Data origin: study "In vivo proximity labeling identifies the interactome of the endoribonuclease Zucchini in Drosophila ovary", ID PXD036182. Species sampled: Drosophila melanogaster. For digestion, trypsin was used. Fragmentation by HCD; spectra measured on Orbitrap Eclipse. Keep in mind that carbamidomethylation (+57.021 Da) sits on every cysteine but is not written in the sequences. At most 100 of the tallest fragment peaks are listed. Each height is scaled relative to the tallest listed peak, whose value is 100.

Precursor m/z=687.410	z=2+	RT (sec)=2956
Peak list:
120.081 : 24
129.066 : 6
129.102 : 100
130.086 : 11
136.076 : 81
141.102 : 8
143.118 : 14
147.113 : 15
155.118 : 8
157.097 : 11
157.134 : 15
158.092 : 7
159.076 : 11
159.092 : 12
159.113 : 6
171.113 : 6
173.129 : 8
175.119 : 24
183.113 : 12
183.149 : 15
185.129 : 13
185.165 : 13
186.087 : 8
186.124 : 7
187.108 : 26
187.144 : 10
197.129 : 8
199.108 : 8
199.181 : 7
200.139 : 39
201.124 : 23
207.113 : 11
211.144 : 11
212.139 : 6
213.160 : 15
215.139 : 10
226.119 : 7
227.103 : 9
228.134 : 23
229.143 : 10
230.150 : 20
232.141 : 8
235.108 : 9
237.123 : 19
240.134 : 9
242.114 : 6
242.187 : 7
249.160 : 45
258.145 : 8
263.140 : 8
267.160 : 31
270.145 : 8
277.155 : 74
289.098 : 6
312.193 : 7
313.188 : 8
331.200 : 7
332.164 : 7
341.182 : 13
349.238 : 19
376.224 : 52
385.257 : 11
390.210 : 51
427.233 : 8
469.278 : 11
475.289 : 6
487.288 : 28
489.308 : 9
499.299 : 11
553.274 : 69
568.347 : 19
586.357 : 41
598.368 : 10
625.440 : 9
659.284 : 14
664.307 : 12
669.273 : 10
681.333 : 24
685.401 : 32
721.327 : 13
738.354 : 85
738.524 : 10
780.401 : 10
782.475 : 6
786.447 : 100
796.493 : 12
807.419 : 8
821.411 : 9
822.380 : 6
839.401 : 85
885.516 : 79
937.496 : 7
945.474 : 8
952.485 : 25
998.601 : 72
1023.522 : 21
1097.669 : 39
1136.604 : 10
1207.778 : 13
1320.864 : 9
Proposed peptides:
#1 LYVLVTSVNPLR: secure, 99%
Modified residues: none
Share of listed intensity explained: 32%
Cleavages seen: 9 of 11
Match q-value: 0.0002
Taxon: Drosophila melanogaster
Precursor neutral mass: 1372.805 Da
Peak annotations: y1 175.119, y3 385.257, y4 499.299, y5 598.368, y6 685.401, y7 786.447, y8 885.516, y9 998.601, y10 1097.669, b2 277.155, b3 376.224, b4 489.308, y1-NH3 158.092, a2 249.160, YVLV internal 475.289, immonium Y 136.076
Likely also present: VGTTKVPLTSALKAKILALTGQYGTGR [z=4] - b2 157.097, y2 232.141, b3 258.145, y4 390.210, b5 487.288, y5 553.274, b6 586.357, y6 681.333, y7 738.354, b8 796.493, y8 839.401, y9 952.485, y10 1023.522, y11 1136.604